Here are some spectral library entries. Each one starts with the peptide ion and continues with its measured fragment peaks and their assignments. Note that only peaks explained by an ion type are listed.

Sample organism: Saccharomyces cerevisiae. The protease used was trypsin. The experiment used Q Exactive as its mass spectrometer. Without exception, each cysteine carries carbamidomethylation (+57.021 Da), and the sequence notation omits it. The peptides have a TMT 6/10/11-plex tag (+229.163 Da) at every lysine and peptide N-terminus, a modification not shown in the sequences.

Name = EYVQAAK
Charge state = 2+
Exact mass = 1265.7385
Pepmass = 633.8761
m/z (Th),I,ion
230.171,100,cleaved tag
359.214,48,b1+
522.277,47,b2+
749.405,34,b4+
376.277,33,y1+
621.346,30,b3+
518.351,27,y3+
646.410,24,y4+
820.441,24,b5+
447.314,23,y2+
331.219,22,a1+
136.076,17,Y immonium
908.542,14,y6+
593.351,14,a3+
494.283,13,a2+
745.477,13,y5+
891.477,12,b6+
629.383,11,y4-NH3+
721.409,7,a4+
792.447,5,a5+
628.400,3,y4-H2O+
625.362,3,precursor-NH3++
Estimated confidence: 99%

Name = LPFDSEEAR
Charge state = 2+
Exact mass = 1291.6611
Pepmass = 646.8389
m/z (Th),I,ion
230.171,100,cleaved tag
950.424,50,y8+
591.275,37,y5+
315.260,35,a1+
343.255,32,b1+
246.157,31,y2+
175.119,26,y1+
702.404,15,b4+
360.156,10,int(PFD)
158.093,9,y1-NH3+
375.200,8,y3+
918.479,7,b6+
217.134,7,int(PF-CO)
789.436,6,b5+
706.302,6,y6+
229.130,6,y2-NH3+
853.371,6,y7+
933.397,5,y8-NH3+
1047.522,5,b7+
576.231,5,int(PFDSE)
120.081,4,F immonium
447.189,4,int(PFDS)
112.087,4,R-NH3 immonium
890.484,4,a6+
587.377,4,b3+
705.272,3,int(PFDSEE)
932.413,3,y8-H2O+
1019.526,3,a7+
217.083,3,int(SE)
771.425,3,b5-H2O+
245.129,3,int(PF)
346.126,2,int(SEE)
Estimated confidence: 99%

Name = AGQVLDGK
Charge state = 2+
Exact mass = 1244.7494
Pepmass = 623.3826
m/z (Th),I,ion
230.171,100,cleaved tag
433.298,36,y2+
376.277,32,y1+
813.468,24,b6+
486.289,21,b3+
358.229,15,b2+
585.357,14,b4+
548.325,13,y3+
661.409,11,y4+
458.293,11,a3+
301.208,9,b1+
557.361,8,a4+
273.213,8,a1+
614.872,6,precursor-NH3++
698.441,6,b5+
945.558,5,y7+
760.476,5,y5+
870.487,5,b7+
330.234,5,a2+
888.538,4,y6+
Estimated confidence: 99%

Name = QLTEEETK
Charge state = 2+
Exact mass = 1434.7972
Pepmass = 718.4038
m/z (Th),I,ion
230.171,100,cleaved tag
358.230,55,b1+
330.235,26,a1+
471.314,24,b2+
477.325,23,y2+
376.277,23,y1+
1078.588,21,y7+
965.505,20,y6+
701.404,19,b4+
830.448,17,b5+
959.491,17,b6+
735.411,16,y4+
606.368,16,y3+
572.362,13,b3+
864.453,13,y5+
443.319,8,a2+
709.894,7,precursor-NH3++
709.402,6,precursor-H2O++
673.411,6,a4+
1060.537,6,b7+
802.453,5,a5+
931.496,5,a6+
544.367,4,a3+
683.394,4,b4-H2O+
846.443,3,y5-H2O+
588.358,3,y3-H2O+
Estimated confidence: 99%

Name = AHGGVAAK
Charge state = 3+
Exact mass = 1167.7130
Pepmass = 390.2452
m/z (Th),I,ion
276.659,100,b4++
219.637,98,b2++
248.148,92,b3++
447.314,71,y2+
518.351,69,y3+
552.310,64,b4+
376.276,61,y1+
230.171,55,cleaved tag
110.071,33,H immonium
301.208,33,b1+
438.267,19,b2+
495.288,19,b3+
273.213,12,a1+
115.087,10,int(AA-CO)
524.315,10,a4+
623.382,10,a5+
410.272,8,a2+
326.193,8,b5++
651.378,6,b5+
617.418,5,y4+
143.082,4,int(AA)
115.050,4,int(GG)
674.440,3,y5+
214.119,3,int(GGV)
Estimated confidence: 99%

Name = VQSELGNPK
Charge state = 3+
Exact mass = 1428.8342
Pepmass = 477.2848
m/z (Th),I,ion
473.329,100,y2+
376.277,65,y1+
673.373,58,b4+
230.171,56,cleaved tag
237.169,41,y2++
457.298,27,b2+
544.331,22,b3+
329.240,19,b1+
645.378,19,a4+
843.478,12,b6+
526.320,12,b3-H2O+
301.244,8,a1+
786.457,8,b5+
516.335,7,a3+
143.118,7,int(LG-CO)
199.072,7,int(SE-H2O)
655.361,6,b4-H2O+
644.395,6,y4+
171.113,5,int(LG)
627.368,5,y4-NH3+
429.304,4,a2+
217.083,3,int(SE)
587.373,3,y3+
758.464,3,a5+
Estimated confidence: 99%